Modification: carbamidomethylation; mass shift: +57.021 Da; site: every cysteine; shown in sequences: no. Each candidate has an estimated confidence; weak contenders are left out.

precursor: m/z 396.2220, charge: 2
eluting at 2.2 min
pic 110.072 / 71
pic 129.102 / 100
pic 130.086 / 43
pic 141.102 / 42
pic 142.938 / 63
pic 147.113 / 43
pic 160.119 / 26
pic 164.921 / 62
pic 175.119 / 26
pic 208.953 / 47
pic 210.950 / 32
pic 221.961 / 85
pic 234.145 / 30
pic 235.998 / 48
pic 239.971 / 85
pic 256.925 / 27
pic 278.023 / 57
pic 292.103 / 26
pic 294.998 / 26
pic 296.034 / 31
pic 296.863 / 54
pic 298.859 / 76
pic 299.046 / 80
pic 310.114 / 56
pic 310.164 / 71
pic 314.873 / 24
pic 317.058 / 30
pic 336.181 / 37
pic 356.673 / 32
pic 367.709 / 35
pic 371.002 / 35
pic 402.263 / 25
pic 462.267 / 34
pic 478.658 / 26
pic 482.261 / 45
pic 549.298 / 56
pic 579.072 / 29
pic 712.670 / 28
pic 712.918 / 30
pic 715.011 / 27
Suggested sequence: KNSSISR
Estimated confidence: fairly confident
Monoisotopic mass: 790.4297 Da
Share of listed intensity explained: 6%
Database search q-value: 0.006
Protein match: Uncharacterized conserved protein (A0A0F7SLU8)
Residues: 972-978
Taxon: Phaffia rhodozyma
Order taken from the database: K1-N2, S4-S6
Peak identities:
* 175.12 = y1
* 462.27 = y4
* 549.30 = y5

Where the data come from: Organism of origin: Phaffia rhodozyma. Sample details: strain: CBS 6938; material: cells; time: 12 h culture; extract: K-ε-GG ubiquitin remnant peptide enrichment. The proteins were cleaved with trypsin. Instrument = Q Exactive HF-X; fragmentation = HCD.